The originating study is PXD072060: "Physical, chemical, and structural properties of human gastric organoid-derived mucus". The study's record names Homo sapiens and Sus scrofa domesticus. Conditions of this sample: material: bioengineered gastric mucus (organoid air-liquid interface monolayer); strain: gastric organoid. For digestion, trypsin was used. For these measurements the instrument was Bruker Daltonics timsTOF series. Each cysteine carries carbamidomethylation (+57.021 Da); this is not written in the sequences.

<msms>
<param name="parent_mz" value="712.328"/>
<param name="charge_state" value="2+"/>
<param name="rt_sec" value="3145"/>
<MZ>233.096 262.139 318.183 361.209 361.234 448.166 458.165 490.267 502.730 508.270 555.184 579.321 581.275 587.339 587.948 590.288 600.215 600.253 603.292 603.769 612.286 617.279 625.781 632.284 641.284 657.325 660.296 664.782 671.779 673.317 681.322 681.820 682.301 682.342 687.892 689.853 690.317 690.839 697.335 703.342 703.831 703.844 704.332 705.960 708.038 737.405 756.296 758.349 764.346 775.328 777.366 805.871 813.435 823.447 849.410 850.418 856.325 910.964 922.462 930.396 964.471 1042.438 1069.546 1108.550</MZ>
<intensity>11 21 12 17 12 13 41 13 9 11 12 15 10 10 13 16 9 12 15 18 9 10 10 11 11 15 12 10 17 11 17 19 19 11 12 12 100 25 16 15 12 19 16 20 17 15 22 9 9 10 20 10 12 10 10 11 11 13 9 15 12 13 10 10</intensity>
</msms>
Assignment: TVMENFVAFVDK with an aluminium ion in place of three protons (+23.958 Da); the site is not settled (low, 40%)
Measured neutral mass: 1422.641 Da
Annotated peaks: 262.139 -> y2, 361.209 -> y3, 508.270 -> y4, 579.321 -> y5, 490.267 -> y4-H2O, 922.462 -> y8-NH3, 603.769 -> y10-NH3²⁺